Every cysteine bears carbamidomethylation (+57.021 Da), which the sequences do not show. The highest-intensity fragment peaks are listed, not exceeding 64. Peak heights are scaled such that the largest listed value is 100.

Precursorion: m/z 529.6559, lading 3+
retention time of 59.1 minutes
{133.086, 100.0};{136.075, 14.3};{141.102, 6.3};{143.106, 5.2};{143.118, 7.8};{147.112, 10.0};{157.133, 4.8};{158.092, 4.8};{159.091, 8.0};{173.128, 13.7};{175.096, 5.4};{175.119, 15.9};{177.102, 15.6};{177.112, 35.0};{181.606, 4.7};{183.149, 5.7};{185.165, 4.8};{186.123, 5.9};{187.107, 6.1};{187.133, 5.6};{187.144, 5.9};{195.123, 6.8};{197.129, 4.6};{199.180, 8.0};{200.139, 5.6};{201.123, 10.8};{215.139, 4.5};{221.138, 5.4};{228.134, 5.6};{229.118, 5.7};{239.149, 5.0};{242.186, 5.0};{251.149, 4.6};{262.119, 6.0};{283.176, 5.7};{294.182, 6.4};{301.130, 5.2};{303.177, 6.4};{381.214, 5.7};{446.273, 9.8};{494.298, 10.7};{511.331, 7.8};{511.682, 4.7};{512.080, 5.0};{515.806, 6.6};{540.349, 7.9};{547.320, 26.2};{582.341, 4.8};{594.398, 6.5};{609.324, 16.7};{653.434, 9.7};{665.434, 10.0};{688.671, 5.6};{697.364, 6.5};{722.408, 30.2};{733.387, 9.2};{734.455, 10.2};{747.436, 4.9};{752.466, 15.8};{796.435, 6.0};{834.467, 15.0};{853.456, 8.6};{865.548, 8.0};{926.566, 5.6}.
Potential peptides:
- KPLVVGASILDLSFK [0.99]
Elemental formula: C75H127N17O20; Theoretical neutral mass: 1585.9443 Da; Precursor mass error: +1.0 ppm; Backbone bonds with an ion: 9 of 14; Precursor neutral mass: 1585.946 Da; Residues the ladder does not order: K1-G6
Interpreted peaks: 147.112 (y1), 228.134 (int(VGA)), 294.182 (y2), 381.214 (y3), 494.298 (y4), 594.398 (b6), 609.324 (y5), 665.434 (b7), 722.408 (y6), 734.455 (b8-18), 752.466 (b8), 865.548 (b9)

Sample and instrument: Organism(s): Drosophila melanogaster. Sample details: material: ovary; genotype: transgenic Zucchini-TurboID; treatment: bait: Zucchini-TurboID; extract: streptavidin-enriched biotinylated peptides. The proteins underwent trypsin digestion. Fragment spectra were generated by HCD and measured on Orbitrap Eclipse.